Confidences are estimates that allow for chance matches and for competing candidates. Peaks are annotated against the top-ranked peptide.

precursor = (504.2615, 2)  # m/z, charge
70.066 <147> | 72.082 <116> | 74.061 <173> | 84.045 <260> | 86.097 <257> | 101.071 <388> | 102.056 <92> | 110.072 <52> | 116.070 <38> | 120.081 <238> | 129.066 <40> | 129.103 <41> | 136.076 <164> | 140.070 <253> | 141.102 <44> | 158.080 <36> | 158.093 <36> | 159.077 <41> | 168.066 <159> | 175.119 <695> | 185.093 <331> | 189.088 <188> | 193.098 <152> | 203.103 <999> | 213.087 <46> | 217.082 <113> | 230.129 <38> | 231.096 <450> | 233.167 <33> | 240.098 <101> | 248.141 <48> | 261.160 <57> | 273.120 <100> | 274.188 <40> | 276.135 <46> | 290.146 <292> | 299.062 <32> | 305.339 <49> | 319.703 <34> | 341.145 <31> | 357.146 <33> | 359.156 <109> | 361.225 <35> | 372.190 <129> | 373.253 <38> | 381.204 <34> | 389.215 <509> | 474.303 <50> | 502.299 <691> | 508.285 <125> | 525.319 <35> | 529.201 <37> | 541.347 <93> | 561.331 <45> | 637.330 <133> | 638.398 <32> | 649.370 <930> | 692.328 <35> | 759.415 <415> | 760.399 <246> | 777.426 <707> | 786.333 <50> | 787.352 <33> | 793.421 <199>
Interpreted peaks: V immonium 72.082; a1 74.061; E-H2O immonium 84.045; L/I immonium 86.097; Q immonium 101.071; E immonium 102.056; F immonium 120.081; y1-NH3 158.093; y1 175.119; a2 203.103; b2-H2O 213.087; b2 231.096; internal-FL-CO 233.167; internal-QF-CO 248.141; internal-FL 261.160; y2-NH3 273.120; internal-QF 276.135; y2 290.146; b3-H2O 341.145; b3 359.156; y3-NH3 372.190; y3 389.215; y4 502.299; y5 649.370; y6-H2O 759.415; y6-NH3 760.399; y6 777.426
First choice: TEQFLVDR (99%)
Chemical formula: C44H70N12O15; Calculated mass: 1006.5084 Da; Error: +0.1 ppm; Cleavages seen: 6 of 7; Protein match: Catalase-peroxidase (katG, A0A2J8CR15); Precursor neutral mass: 1006.508 Da; Order not fixed by the main ion series: T1-E2

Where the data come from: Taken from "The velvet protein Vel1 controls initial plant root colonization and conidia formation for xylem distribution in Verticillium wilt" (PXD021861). Origin (species): Verticillium dahliae JR2. Conditions of this sample: strain: JR2; material: mycelium; medium: potato dextrose medium; time: 72 h growth; extract: GFP-Trap affinity pull-down. Proteolysis was carried out with trypsin. The instrument in this experiment was Q Exactive HF. These are deconvoluted peaks, so an ion of higher charge, the precursor included, can appear at its 1+ m/z.